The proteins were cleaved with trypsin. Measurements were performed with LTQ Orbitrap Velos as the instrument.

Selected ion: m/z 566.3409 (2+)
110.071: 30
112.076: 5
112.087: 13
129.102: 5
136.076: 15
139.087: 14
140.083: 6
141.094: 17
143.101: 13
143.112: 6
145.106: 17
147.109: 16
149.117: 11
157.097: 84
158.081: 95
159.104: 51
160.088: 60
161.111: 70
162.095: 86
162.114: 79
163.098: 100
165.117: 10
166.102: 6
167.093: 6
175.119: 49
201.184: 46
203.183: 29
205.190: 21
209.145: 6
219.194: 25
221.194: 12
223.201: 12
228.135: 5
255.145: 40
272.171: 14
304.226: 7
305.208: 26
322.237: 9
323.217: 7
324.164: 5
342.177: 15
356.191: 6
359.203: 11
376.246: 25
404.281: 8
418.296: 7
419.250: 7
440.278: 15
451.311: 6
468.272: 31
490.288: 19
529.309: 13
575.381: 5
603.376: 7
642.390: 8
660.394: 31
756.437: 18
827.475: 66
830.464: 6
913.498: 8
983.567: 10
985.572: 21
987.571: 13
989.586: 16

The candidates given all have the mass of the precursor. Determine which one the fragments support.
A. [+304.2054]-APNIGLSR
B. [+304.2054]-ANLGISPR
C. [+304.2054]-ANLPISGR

It is B, [+304.2054]-ANLGISPR.

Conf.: 99%
Identified fragments: 175.119 [y1+], 255.145 [y2-NH3+], 660.394 [b4+], 376.246 [b1+], 490.288 [b2+], 756.437 [y7+], 342.177 [y3-NH3+], 272.171 [y2+], 112.087 [immonium R-NH3], 529.309 [y5+], 359.203 [y3+], 642.390 [y6+], 603.376 [b3+], 228.135 [y4-NH3++], 575.381 [a3+]